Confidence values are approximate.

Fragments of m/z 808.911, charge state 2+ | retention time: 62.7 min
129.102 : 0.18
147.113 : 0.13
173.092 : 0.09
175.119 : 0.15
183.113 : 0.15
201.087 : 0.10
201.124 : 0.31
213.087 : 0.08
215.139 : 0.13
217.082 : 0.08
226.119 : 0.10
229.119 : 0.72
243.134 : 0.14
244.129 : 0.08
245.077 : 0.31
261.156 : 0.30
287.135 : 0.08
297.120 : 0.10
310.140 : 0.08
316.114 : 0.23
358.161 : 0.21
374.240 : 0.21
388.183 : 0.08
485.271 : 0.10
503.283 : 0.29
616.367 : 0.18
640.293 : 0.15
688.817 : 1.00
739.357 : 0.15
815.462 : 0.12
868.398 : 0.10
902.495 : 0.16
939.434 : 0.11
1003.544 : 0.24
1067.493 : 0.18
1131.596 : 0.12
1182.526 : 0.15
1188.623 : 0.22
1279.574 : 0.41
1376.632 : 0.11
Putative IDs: not identified
Neutral mass: 1615.807 Da

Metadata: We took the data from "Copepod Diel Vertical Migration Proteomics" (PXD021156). The sample: organism: Pleuromamma xiphias; material: whole body (single copepod); setting: open ocean, subtropical Atlantic, plankton tow. Proteolysis was carried out with trypsin. Mass spectrometer: Q Exactive. Fragmentation method: HCD.